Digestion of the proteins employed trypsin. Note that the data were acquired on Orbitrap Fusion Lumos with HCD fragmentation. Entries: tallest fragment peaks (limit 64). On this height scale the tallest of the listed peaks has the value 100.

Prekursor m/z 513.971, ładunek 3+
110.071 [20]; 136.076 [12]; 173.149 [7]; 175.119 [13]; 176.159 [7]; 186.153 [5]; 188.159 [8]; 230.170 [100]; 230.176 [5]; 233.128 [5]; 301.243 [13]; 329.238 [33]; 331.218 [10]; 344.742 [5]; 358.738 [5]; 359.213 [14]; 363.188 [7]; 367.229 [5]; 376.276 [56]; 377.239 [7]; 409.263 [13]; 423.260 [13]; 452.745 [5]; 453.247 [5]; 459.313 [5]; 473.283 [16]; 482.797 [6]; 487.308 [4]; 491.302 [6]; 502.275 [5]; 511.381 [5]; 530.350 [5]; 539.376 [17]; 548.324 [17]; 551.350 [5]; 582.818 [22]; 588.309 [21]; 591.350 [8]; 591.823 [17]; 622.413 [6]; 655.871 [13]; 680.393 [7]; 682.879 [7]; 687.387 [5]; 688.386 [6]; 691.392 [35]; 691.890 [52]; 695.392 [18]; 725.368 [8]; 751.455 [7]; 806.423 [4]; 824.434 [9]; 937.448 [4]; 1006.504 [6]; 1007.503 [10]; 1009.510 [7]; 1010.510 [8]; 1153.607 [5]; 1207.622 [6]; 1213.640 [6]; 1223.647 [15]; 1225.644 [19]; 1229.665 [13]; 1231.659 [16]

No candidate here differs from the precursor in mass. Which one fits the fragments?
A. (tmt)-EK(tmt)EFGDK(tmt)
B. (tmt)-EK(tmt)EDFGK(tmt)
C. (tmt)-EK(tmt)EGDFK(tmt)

It's A: (tmt)-EK(tmt)EFGDK(tmt). Matching b and y ions: 10 for A, 8 for B and 8 for C.

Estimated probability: 99%
Identified fragments: 376.276 -> y(1); 491.302 -> y(2); 548.324 -> y(3); 695.392 -> y(4); 824.434 -> y(5); 591.350 -> y(6)++; 359.213 -> b(1); 358.738 -> b(2)++; 423.260 -> b(3)++; 582.818 -> b(6)++; 806.423 -> y(5)-H2O; 331.218 -> a(1); 230.170 -> tag ion